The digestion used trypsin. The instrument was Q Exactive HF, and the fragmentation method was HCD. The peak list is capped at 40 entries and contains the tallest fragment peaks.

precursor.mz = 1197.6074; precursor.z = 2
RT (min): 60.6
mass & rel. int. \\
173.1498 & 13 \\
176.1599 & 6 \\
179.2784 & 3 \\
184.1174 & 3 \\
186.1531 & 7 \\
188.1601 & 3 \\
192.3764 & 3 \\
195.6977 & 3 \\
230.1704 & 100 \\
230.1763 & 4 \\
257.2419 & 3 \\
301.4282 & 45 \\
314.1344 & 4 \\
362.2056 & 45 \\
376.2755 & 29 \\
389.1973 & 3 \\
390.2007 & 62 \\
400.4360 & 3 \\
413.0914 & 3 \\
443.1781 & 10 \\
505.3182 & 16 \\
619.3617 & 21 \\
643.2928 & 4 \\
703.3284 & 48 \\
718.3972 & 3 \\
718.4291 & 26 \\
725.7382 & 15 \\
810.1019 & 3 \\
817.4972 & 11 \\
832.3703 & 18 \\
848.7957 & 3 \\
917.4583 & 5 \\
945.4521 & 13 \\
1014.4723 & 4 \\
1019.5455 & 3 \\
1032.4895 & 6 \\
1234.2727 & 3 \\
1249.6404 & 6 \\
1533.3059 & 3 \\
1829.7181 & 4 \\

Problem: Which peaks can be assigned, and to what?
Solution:
376.2755,y1 +K(tmt)
505.3182,y2 +E
619.3617,y3 +N
718.4291,y4 +V
817.4972,y5 +V
1249.6404,y9
390.2007,b1 +(tmt)-C(cam)
703.3284,b4 +PTD
832.3703,b5 +E
945.4521,b6 +L
1032.4895,b7 +S
1014.4723,b7-H2O
362.2056,a1
917.4583,a6
314.1344,internal-PTD
443.1781,internal-PTDE
643.2928,internal-PTDELS
230.1704,whole tag

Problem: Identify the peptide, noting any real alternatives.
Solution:
- (tmt)-C(cam)PTDELSLSNC(cam)AVVNEK(tmt), 0.99

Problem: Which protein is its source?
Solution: Vesicle-fusing ATPase (Nsf, P46460), residues 11 to 27.

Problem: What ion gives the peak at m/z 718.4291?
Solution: It is y4 at m/z 718.4291: the last 4 residues (VNEK), charge 1+.

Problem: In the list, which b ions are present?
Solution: b1, b4, b5, b6 and b7.

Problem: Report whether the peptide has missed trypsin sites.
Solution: There are none.